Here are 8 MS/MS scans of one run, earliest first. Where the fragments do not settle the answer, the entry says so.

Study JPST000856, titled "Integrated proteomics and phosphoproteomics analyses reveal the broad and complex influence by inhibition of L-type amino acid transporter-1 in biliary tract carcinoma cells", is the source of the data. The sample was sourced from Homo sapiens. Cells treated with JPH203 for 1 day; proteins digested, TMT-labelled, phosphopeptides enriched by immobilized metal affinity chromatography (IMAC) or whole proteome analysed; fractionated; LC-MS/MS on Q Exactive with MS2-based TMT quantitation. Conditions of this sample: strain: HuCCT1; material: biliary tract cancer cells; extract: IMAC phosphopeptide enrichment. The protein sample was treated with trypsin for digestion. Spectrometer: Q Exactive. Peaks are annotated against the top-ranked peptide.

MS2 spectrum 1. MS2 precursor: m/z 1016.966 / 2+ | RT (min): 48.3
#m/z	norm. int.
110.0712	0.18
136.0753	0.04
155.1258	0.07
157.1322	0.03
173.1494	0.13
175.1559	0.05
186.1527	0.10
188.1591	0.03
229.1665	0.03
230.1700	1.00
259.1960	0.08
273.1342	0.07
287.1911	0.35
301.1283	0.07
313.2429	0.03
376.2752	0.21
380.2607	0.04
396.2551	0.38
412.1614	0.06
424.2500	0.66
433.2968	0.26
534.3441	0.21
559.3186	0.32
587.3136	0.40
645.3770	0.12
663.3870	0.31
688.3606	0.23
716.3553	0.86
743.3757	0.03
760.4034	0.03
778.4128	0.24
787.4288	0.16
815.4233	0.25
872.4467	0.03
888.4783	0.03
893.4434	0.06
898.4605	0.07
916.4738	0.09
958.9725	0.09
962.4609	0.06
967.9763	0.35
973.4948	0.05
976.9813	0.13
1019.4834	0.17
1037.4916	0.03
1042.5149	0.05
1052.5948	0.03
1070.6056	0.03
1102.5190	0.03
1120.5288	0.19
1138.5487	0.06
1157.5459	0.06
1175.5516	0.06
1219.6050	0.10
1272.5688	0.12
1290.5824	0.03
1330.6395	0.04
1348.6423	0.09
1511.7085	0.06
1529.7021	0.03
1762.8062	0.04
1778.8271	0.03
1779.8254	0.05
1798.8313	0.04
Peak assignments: 376.2752 y1, 433.2968 y2, 534.3441 y3, 663.3870 y4, 778.4128 y5, 893.4434 y6, 287.1911 b1, 424.2500 b2, 587.3136 b3, 716.3553 b4, 815.4233 b5, 916.4738 b6, 973.4948 b7, 645.3770 y4-18, 760.4034 y5-18, 962.4609 y7-98, 1019.4834 y8-98, 1120.5288 y9-98, 1219.6050 y10-98, 1348.6423 y11-98, 1511.7085 y12-98, 898.4605 b6-18, 1042.5149 b8-98, 1157.5459 b9-98, 1272.5688 b10-98, 259.1960 a1, 396.2551 a2, 559.3186 a3, 688.3606 a4, 787.4288 a5, 888.4783 a6, 967.9763 prec-98(2+), 273.1342 int(HY-28), 301.1283 int(HY), 110.0712 imm H, 136.0753 imm Y, 230.1700 whole tag
Suggested sequence: [TMT6plex]-GHYEVTGS[Phospho]DDETGK[TMT6plex]
Probability correct: 99%
Alternatives: none
Intensity explained: 86%
Source protein: Neuroblast differentiation-associated protein AHNAK (AHNAK, Q09666)
Precursor neutral mass: 2031.917 Da
Order not shown by the fragments: none

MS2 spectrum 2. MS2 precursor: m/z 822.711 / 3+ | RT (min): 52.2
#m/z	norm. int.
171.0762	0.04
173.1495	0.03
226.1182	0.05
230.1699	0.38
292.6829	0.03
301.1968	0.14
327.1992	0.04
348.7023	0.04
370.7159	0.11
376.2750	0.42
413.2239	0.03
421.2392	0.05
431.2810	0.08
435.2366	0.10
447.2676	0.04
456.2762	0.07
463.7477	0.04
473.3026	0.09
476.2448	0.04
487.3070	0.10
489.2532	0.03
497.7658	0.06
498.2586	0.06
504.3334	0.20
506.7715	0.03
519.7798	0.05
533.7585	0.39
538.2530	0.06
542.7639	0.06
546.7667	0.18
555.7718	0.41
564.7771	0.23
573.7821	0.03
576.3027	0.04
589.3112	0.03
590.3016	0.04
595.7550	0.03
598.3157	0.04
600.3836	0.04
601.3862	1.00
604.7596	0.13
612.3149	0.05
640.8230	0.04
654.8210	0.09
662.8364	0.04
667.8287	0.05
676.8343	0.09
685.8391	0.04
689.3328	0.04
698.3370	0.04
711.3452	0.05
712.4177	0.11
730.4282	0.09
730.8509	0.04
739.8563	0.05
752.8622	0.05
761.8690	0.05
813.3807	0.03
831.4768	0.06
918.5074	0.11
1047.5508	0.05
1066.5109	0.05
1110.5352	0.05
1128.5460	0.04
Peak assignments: 376.2750 y1, 504.3334 y2, 601.3862 y3, 301.1968 y3(2+), 730.4282 y4, 831.4768 y5, 918.5074 y6, 1047.5508 y7, 473.3026 b2, 487.3070 y2-17, 292.6829 y3-17(2+), 712.4177 y4-18, 456.2762 b2-17, 327.1992 b4-98(2+), 370.7159 b5-98(2+), 435.2366 b6-98(2+), 463.7477 b7-98(2+), 604.7596 b9-98(2+), 226.1182 int(PQ), 230.1699 whole tag
Suggested sequence: [TMT6plex]-SRPT[Phospho]SEGS[Phospho]DIESTEPQK[TMT6plex]
Probability correct: 55%
Alternatives: [TMT6plex]-SRPT[Phospho]SEGSDIES[Phospho]TEPQK[TMT6plex] [25%]; [TMT6plex]-SRPTS[Phospho]EGS[Phospho]DIESTEPQK[TMT6plex] [10%]; [TMT6plex]-SRPTS[Phospho]EGSDIES[Phospho]TEPQK[TMT6plex] [5%]
Too few site-determining ions to place the modification firmly.
Source protein: La-related protein 7 (LARP7, Q4G0J3)
Precursor neutral mass: 2465.111 Da

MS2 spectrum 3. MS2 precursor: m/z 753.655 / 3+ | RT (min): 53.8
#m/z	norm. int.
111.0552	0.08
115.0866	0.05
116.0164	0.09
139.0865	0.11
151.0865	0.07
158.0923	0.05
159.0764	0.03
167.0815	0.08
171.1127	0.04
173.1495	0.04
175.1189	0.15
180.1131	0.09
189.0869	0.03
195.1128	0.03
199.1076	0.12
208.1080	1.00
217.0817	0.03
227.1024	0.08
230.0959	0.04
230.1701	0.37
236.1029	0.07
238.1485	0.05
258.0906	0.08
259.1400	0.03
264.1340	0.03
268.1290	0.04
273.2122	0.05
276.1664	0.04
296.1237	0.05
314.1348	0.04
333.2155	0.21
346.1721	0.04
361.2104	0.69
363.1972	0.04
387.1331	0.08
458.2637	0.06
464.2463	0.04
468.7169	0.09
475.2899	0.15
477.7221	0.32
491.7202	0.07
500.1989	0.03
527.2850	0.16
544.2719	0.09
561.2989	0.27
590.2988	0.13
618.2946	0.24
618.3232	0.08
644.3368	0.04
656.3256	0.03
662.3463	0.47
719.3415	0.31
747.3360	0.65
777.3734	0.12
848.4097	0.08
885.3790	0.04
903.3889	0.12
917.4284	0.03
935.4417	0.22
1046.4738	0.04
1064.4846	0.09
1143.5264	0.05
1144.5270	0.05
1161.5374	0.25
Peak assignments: 175.1189 y1, 276.1664 y2, 363.1972 y3, 464.2463 y4, 561.2989 y5, 662.3463 y6, 777.3734 y7, 848.4097 y8, 935.4417 y9, 1064.4846 y10, 1161.5374 y11, 361.2104 b1, 458.2637 b2, 618.2946 b3, 747.3360 b4, 158.0923 y1-17, 259.1400 y2-17, 346.1721 y3-17, 544.2719 y5-17, 644.3368 y6-18, 917.4284 y9-18, 1046.4738 y10-18, 1143.5264 y11-18, 903.3889 b6-98, 333.2155 a1, 590.2988 a3, 719.3415 a4, 159.0764 int(SA), 171.1127 int(TP-28), 189.0869 int(TS), 195.1128 int(PP), 199.1076 int(TP), 217.0817 int(ES), 227.1024 int(PE), 230.0959 int(PC[Carbamidomethyl]-28), 258.0906 int(PC[Carbamidomethyl]), 296.1237 int(PES-18), 314.1348 int(PES), 387.1331 int(PC[Carbamidomethyl]E), 500.1989 int(PESAD), 230.1701 whole tag, 1144.5270 y11-18+i
Suggested sequence: [TMT6plex]-MPC[Carbamidomethyl]ESS[Phospho]PPESADTPTSTR
Probability correct: 90%
Alternatives: [TMT6plex]-MPC[Carbamidomethyl]ES[Phospho]SPPESADTPTSTR [10%]
Too few site-determining ions to place the modification firmly.
Intensity explained: 67%
Source protein: Proliferation marker protein Ki-67 (MKI67, P46013)
Precursor neutral mass: 2257.943 Da
Order not shown by the fragments: S5-P7

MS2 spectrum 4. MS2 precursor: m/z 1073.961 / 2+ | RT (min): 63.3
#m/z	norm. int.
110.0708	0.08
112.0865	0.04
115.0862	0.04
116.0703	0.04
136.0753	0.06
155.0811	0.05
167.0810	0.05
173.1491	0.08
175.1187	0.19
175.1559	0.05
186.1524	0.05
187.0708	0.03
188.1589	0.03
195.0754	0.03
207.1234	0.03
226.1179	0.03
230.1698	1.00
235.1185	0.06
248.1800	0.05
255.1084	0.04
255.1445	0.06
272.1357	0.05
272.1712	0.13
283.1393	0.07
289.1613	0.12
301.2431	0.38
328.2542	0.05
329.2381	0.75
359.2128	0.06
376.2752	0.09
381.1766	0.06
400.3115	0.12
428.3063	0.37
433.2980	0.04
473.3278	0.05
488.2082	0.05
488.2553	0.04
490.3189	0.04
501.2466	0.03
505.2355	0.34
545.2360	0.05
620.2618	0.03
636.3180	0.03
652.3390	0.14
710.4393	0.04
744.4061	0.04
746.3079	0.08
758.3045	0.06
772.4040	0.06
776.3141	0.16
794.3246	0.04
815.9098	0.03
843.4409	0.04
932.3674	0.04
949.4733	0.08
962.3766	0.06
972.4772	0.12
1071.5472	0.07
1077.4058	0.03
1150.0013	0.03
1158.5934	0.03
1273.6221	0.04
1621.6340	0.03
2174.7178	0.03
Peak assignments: 175.1187 y1, 289.1613 y2, 505.2355 y4, 620.2618 y5, 329.2381 b1, 428.3063 b2, 710.4393 b5, 1158.5934 b9, 1273.6221 b10, 272.1357 y2-17, 488.2082 y4-17, 776.3141 y7-98, 962.3766 y9-98, 1077.4058 y10-98, 1621.6340 y15-98, 301.2431 a1, 400.3115 a2, 155.0811 int(PG), 187.0708 int(DA), 283.1393 int(PGQ), 545.2360 int(PGQFD), 112.0865 imm R-17, 230.1698 whole tag
Suggested sequence: [TMT6plex]-VVPGQFDDADS[Phospho]SDSENR
Probability correct: 50%
Alternatives: [TMT6plex]-VVPGQFDDADSS[Phospho]DSENR [45%]
Too few site-determining ions to place the modification firmly.
Source protein: Serine/threonine-protein kinase RIO1 (RIOK1, Q9BRS2)
Precursor neutral mass: 2145.907 Da

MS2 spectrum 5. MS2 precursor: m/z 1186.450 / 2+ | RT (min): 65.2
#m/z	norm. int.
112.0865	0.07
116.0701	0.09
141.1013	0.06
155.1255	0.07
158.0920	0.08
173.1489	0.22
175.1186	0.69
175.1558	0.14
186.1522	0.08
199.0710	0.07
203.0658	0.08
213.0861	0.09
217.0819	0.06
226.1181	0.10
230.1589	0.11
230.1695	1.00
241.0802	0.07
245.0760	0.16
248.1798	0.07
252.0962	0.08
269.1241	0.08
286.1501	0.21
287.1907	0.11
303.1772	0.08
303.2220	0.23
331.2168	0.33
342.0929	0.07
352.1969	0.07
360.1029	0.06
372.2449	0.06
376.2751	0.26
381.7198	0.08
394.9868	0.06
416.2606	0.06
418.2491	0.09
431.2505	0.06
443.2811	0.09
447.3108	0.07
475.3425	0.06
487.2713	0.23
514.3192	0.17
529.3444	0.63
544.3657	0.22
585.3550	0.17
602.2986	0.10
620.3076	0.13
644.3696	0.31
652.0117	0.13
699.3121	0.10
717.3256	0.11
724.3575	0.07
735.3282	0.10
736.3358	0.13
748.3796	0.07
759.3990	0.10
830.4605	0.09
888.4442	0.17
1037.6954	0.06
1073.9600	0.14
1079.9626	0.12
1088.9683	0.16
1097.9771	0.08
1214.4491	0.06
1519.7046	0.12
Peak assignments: 175.1186 y1, 303.1772 y2, 416.2606 y3, 529.3444 y4, 644.3696 y5, 759.3990 y6, 888.4442 y7, 331.2168 b1, 418.2491 b2, 158.0920 y1-17, 286.1501 y2-17, 487.2713 b3-98, 602.2986 b4-98, 717.3256 b5-98, 303.2220 a1, 342.0929 int(DDE-18), 360.1029 int(DDE), 112.0865 imm R-17, 230.1695 whole tag
Suggested sequence: [TMT6plex]-TSS[Phospho]DDES[Phospho]EEDEDDLLQR
Probability correct: 98%
Alternatives: none
Intensity explained: 50%
Source protein: U3 small nucleolar RNA-associated protein 18 homolog (UTP18, Q9Y5J1)
Precursor neutral mass: 2370.885 Da
Order not shown by the fragments: S3-D10

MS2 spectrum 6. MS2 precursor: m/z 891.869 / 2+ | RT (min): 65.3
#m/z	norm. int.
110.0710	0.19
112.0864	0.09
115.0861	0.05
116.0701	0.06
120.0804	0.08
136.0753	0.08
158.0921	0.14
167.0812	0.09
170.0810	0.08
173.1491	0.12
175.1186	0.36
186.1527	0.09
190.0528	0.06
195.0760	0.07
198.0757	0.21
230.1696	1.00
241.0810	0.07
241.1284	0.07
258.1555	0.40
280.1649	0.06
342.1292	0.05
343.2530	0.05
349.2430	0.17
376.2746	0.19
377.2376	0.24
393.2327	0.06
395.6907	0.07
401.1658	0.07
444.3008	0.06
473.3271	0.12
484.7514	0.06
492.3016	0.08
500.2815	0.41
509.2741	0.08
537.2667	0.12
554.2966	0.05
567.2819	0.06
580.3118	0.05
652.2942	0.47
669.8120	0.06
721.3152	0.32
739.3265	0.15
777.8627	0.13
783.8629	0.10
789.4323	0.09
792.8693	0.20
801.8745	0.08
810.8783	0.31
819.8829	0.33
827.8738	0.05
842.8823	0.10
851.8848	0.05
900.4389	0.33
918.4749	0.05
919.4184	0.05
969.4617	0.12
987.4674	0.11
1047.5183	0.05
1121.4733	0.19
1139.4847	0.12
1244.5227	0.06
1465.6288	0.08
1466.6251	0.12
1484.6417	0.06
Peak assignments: 175.1186 y1, 377.2376 b1, 537.2667 b2, 652.2942 b3, 739.3265 b4, 158.0921 y1-17, 258.1555 y2-64, 500.2815 y4-64, 721.3152 b4-18, 919.4184 b6-98, 1121.4733 b8-98, 349.2430 a1, 509.2741 a2, 842.8823 prec-98(2+), 112.0864 imm R-17, 120.0804 imm F, 230.1696 whole tag
Suggested sequence: [TMT6plex]-FC[Carbamidomethyl]DSPT[Phospho]SDLEM[Oxidation]R
Probability correct: 50%
Alternatives: [TMT6plex]-FC[Carbamidomethyl]DSPTS[Phospho]DLEM[Oxidation]R [40%]; [TMT6plex]-FC[Carbamidomethyl]DS[Phospho]PTSDLEM[Oxidation]R [5%]
Too few site-determining ions to place the modification firmly.
Source protein: Zinc finger protein 609 (ZNF609, O15014)
Precursor neutral mass: 1781.723 Da

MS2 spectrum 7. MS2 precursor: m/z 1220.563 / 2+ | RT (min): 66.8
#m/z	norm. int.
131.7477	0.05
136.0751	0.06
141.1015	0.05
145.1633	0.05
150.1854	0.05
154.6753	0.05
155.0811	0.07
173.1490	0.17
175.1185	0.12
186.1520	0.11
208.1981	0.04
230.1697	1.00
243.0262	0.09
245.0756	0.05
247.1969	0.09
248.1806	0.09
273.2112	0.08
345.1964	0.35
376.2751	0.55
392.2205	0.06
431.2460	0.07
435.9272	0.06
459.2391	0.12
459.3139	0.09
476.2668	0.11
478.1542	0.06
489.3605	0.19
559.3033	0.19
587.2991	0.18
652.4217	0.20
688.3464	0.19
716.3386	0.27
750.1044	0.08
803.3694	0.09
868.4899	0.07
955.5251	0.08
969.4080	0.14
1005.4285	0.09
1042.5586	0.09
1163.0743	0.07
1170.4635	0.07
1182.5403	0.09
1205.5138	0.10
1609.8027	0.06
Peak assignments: 376.2751 y1, 489.3605 y2, 652.4217 y3, 868.4899 y5, 955.5251 y6, 345.1964 b1, 459.2391 b2, 587.2991 b3, 716.3386 b4, 803.3694 b5, 1005.4285 b7, 1205.5138 b9, 431.2460 a2, 559.3033 a3, 688.3464 a4, 136.0751 imm Y, 230.1697 whole tag
Suggested sequence: [TMT6plex]-DNQESSDAELS[Phospho]SSEYIK[TMT6plex]
Probability correct: 75%
Alternatives: [TMT6plex]-DNQESS[Phospho]DAELSSSEYIK[TMT6plex] [15%]
Too few site-determining ions to place the modification firmly.
Source protein: Chromosome alignment-maintaining phosphoprotein 1 (CHAMP1, Q96JM3)
Precursor neutral mass: 2439.111 Da

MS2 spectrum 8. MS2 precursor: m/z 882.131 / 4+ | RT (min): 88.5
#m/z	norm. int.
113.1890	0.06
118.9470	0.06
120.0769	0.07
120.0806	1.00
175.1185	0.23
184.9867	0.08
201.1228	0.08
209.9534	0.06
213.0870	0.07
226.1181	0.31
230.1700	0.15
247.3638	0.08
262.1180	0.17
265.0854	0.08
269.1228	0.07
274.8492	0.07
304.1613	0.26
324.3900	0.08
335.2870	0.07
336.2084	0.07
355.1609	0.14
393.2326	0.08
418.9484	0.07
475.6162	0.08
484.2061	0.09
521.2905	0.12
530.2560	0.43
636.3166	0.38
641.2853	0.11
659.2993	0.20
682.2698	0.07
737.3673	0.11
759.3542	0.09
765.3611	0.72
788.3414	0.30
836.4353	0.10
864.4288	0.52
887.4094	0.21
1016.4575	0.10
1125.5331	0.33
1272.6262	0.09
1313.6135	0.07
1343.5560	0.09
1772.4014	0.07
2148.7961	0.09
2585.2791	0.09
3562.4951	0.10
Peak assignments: 175.1185 y1, 304.1613 y2, 530.2560 y4, 659.2993 y5, 788.3414 y6, 887.4094 y7, 1016.4575 y8, 393.2326 b1, 521.2905 b2, 636.3166 b3, 765.3611 b4, 864.4288 b5, 1125.5331 b8, 641.2853 y5-18, 1343.5560 y11-98, 737.3673 a4, 836.4353 a5, 201.1228 int(VT), 226.1181 int(PQ), 262.1180 int(FGG), 355.1609 int(EPQ), 484.2061 int(EPQE), 120.0806 imm F, 230.1700 whole tag
Suggested sequence: [TMT6plex]-YQDEVFGGFVTEPQEES[Phospho]EEEVEEPEER
Probability correct: 90%
Alternatives: [TMT6plex]-YQDEVFGGFVT[Phospho]EPQEESEEEVEEPEER [10%]
Too few site-determining ions to place the modification firmly.
Intensity explained: 78%
Source protein: Ras GTPase-activating protein-binding protein 1 (G3BP1, Q13283)
Precursor neutral mass: 3524.495 Da
Order not shown by the fragments: F6-G8, F9-E19, P24-E25